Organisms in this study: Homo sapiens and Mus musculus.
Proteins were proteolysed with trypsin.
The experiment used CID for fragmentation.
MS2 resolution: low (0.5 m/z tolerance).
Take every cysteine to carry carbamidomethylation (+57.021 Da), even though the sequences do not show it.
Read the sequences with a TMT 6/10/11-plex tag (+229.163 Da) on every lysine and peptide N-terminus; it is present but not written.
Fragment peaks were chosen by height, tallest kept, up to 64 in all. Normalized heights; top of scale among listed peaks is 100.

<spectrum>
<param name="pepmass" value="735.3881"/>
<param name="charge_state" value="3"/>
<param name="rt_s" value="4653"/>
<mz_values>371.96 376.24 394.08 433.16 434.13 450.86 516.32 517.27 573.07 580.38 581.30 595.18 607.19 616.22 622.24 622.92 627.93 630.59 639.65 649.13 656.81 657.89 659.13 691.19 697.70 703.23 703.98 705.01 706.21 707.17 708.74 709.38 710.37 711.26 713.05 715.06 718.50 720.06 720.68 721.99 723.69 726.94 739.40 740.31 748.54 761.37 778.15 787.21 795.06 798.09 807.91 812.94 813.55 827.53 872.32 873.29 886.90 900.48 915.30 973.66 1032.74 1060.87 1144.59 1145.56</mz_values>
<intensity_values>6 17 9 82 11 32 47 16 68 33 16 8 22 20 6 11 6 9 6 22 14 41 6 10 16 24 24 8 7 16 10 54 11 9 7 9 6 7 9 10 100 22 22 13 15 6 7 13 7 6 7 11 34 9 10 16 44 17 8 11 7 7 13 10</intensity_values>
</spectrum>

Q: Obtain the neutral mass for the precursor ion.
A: With 1.00728 as the proton mass, (m/z − 1.00728) × 3 = 2203.142 Da.

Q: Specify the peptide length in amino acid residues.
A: Its length is 16 residues.

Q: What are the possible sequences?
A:
1) AAPSCAIMISTYEFGK (prob. 99%)

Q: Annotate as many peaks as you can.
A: 433.16 [y2], 573.07 [b9^2], 709.38 [y4], 516.32 [b8^2], 886.90 [b14^2], 657.89 [b11-18^2], 580.38 [y3], 450.86 [b7^2], 739.40 [b12-18^2], 616.22 [b10^2], 376.24 [y1], 900.48 [b7], 581.30 [y3 isotope], 748.54 [b12^2], 1144.59 [b9], 710.37 [y4 isotope], 434.13 [y2 isotope], 812.94 [b13^2], 1145.56 [b9 isotope], 872.32 [y5]

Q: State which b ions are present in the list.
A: b7, b8, b9, b10, b12, b13 and b14.

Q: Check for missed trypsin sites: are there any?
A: Count: 0.

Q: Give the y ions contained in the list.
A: y1, y2, y3, y4 and y5.

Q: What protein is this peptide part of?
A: Mitochondrial glutathione transporter SLC25A39 (SLC25A39, Q9BZJ4, Homo sapiens), residues 330 to 345; it is shared, with other genes numbering 1.